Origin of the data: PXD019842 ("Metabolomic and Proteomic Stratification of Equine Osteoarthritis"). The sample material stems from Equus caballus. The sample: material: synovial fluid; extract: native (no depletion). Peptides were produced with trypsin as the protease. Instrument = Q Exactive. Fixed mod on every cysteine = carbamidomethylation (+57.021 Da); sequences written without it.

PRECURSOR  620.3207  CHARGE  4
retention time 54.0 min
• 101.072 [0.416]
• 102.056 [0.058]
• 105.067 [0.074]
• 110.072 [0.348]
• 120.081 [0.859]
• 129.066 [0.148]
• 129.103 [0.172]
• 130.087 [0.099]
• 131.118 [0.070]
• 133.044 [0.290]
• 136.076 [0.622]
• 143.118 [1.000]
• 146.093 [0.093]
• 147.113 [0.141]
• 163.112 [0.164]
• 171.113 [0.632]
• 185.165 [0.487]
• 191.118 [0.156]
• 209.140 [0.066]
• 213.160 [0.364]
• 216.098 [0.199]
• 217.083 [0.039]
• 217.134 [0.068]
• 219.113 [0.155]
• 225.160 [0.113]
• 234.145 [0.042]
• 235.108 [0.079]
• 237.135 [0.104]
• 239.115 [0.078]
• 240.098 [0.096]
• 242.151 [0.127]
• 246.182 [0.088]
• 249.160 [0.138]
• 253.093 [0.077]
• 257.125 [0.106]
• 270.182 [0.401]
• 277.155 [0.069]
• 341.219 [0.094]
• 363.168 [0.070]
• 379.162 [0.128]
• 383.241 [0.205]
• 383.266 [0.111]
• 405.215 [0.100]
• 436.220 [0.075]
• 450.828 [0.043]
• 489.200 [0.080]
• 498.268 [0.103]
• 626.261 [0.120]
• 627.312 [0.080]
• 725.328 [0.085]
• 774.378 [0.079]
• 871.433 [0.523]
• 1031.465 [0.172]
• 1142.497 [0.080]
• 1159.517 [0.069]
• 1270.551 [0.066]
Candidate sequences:
  GLVLVAFSQYLQQCPFEDHVK - secure, 99%
Molecular formula: C114H172N28O32S
Monoisotopic mass: 2477.2413 Da
Error: +5.0 ppm
Matched intensity: 89%
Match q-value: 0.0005
Protein's organism: Equus caballus
Neutral mass: 2477.254 Da
Residues whose order the peaks leave open: G1-L2, V5-Q12
Ions assigned: 143.118 [a2+], 120.081 [imm(F)], 171.113 [b2+], 136.076 [imm(Y)], 871.433 [y7+], 185.165 [int. LV-CO], 101.072 [imm(Q)], 270.182 [b3+], 213.160 [int. LV], 110.072 [imm(H)], 133.044 [imm(C(cam))], 383.241 [y3+], 216.098 [int. SQ], 129.103 [y1-H2O+], 1031.465 [y8+], 191.118 [int. AF-CO], 219.113 [int. AF], 147.113 [y1+], 249.160 [int. YL-CO], 379.162 [int. SQY], 242.151 [int. LQ], 626.261 [int. PFEDH], 383.266 [b4+], 257.125 [int. QQ], 237.135 [int. HV], 498.268 [y4+], 405.215 [int. QYL], 130.087 [y1-NH3+], 246.182 [y2+], 725.328 [int. PFEDHV], 627.312 [y5+], 1142.497 [y9-NH3+], 489.200 [int. PFED], 235.108 [int. FS], 774.378 [y6+], 253.093 [int. DH], 436.220 [y7++], 363.168 [int. FSQ], 1159.517 [y9+], 277.155 [int. YL], 209.140 [int. HV-CO], 1270.551 [y10-NH3+], 102.056 [imm(E)]